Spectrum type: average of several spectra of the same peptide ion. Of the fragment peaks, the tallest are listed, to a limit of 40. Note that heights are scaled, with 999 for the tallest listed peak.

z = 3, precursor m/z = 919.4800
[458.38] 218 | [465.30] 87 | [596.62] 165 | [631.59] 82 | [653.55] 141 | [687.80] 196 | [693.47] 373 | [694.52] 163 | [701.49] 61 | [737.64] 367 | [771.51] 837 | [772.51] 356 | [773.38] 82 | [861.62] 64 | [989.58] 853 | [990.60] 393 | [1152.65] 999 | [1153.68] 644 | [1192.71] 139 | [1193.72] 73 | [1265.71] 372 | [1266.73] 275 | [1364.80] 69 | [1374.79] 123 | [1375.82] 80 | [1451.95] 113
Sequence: LHTLLDPSGSNGLSVLYAFSPEVSPR
P(correct): 90%
PTMs: none; Chemical formula: C124H194N32O39; Theoretical neutral mass: 2755.4181 Da
Peak labels: y4+ 458.38 | y7+ 771.51 | y9+ 989.58 | y10+ 1152.65 | y11+ 1265.71 | y12+ 1364.80 | y13+ 1451.95 | b4+ 465.30 | b6+ 693.47 | b12+ 1192.71 | b13++ 653.55 | b14-H2O+ 1374.79 | b14-H2O++ 687.80 | b15-H2O++ 737.64 | b6+ iso1 694.52 | y7+ iso1 772.51 | y9+ iso1 990.60 | y10+ iso1 1153.68 | b12+ iso1 1193.72 | y11+ iso1 1266.73 | b14-H2O+ iso1 1375.82

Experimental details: Material from Zea mays was analysed. The method of fragmentation was HCD. MS2 resolution: low (0.5 m/z tolerance).